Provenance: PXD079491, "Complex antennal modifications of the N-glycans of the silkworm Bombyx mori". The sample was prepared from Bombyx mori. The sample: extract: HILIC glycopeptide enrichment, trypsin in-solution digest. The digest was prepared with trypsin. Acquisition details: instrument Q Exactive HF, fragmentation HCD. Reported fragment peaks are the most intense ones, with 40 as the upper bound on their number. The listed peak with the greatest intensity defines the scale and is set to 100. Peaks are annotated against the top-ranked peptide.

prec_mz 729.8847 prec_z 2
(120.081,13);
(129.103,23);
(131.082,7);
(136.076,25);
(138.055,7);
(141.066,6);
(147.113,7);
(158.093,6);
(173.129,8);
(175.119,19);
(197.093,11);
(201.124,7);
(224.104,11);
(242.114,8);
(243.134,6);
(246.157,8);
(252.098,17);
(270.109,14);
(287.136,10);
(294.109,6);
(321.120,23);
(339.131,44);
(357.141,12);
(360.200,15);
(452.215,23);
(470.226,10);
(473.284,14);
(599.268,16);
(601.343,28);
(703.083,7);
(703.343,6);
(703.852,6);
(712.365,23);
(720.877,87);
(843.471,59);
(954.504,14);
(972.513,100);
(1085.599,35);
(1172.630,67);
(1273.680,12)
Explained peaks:
175.119: y1
246.157: y2
360.200: y3
473.284: y4
601.343: y5
843.471: y7
972.513: y8
1085.599: y9
1172.630: y10
1273.680: y11
287.136: b2
954.504: y8-H2O
270.109: b2-NH3
357.141: b3-NH3
470.226: b4-NH3
599.268: b5-NH3
158.093: a1
720.877: p-H2O++
173.129: internal SI-CO
201.124: internal SI
243.134: internal IE
Interpretation: [Carbamidomethyl]-QTSIEIEQLNAR, probability 60%
Measured neutral mass: 1457.755 Da